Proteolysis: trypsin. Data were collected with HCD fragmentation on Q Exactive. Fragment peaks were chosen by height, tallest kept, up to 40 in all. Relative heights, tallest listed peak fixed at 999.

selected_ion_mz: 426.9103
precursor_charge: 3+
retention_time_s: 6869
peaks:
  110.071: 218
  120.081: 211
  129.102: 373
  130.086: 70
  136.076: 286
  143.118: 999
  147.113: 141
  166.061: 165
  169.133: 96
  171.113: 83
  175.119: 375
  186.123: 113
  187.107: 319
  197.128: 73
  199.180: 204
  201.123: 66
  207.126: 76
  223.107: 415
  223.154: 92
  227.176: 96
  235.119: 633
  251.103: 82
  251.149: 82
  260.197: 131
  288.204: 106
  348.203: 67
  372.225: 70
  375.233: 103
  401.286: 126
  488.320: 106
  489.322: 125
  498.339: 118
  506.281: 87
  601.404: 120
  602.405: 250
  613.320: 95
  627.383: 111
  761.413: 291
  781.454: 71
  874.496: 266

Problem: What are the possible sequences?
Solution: GIPHISTGDILR
Probability correct: 0.99

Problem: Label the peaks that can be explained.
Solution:
a2: 143.118
y1: 175.119
y7: 761.413
y8: 874.496
Imm-H: 110.071
y3: 401.286
y2: 288.204
y9²⁺: 506.281
b2: 171.113
int(IPH): 348.203

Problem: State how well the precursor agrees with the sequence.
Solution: The error is -0.1 ppm relative to the theoretical m/z of 426.9103.

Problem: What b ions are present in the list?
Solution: b2.